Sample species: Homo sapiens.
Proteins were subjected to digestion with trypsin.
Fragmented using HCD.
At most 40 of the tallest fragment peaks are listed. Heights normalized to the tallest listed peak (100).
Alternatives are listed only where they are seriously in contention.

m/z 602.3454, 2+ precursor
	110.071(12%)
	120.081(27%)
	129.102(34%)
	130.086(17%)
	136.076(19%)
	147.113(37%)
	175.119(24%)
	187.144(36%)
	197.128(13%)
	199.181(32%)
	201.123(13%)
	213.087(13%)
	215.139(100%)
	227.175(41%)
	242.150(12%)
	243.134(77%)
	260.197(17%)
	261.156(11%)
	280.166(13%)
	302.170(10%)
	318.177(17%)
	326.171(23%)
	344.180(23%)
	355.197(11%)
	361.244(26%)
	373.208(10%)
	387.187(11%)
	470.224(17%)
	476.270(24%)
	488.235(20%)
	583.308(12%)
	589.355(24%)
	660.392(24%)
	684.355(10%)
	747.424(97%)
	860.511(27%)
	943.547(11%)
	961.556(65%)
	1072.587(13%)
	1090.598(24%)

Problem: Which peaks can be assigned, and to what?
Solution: y1-H2O 129.10; y1-NH3 130.09; y1 147.11; int(LS) 201.12; a2 215.14; b2 243.13; y2 260.20; int(TLS) 302.17; b3-H2O 326.17; b3 344.18; y3 361.24; int(TLSA) 373.21; int(SAID) 387.19; y4 476.27; y5 589.36; y6 660.39; y7 747.42; y8 860.51; y9-H2O 943.55; y9 961.56; y10-H2O 1072.59; y10 1090.60

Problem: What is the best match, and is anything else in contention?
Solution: IQ[+0.9840]TLSAIDTIK
Conf.: 0.99

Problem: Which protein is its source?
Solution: Galectin-related protein (LGALSL, Q3ZCW2), residues 151 to 161.

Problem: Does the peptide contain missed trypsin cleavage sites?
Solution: Count: 0.